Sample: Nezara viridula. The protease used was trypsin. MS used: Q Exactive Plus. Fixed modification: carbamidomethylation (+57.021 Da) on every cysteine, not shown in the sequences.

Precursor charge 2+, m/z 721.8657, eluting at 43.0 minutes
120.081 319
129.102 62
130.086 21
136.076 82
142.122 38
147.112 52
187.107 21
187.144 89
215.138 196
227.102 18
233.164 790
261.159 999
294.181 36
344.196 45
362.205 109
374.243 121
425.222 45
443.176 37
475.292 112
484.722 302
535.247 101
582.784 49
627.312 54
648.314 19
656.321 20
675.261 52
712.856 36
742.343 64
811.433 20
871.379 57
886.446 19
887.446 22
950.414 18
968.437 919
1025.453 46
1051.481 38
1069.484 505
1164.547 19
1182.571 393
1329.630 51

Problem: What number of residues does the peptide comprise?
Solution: Peptide length = 12 residues.

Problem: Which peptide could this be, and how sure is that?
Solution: IFITPEDTTMFK
Confidence: 0.99
Other candidates: nothing close

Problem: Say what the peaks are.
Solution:
120.081,imm(F)
129.102,y1-H2O
130.086,y1-NH3
147.112,y1
187.144,int(IT-CO)
215.138,int(IT)
227.102,int(PE)
233.164,a2
261.159,b2
294.181,y2
344.196,int(FIT-H2O)
362.205,int(FIT)
374.243,b3
425.222,y3
443.176,int(TPED)
475.292,b4
484.722,y8^2
535.247,y9^2
582.784,y10-H2O^2
627.312,y5
656.321,y11-H2O^2
675.261,int(PEDTTM)
712.856,p-H2O^2
742.343,y6
871.379,y7
968.437,y8
1051.481,y9-H2O
1069.484,y9
1182.571,y10
1329.630,y11

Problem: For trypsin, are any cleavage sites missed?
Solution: Zero.

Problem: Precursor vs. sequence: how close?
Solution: A theoretical m/z of 721.8654 puts the error at +0.4 ppm.

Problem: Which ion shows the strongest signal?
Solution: That peak, m/z 261.159, is b2: the first 2 residues (IF), charge 1+.

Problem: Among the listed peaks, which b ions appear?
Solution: b2, b3 and b4.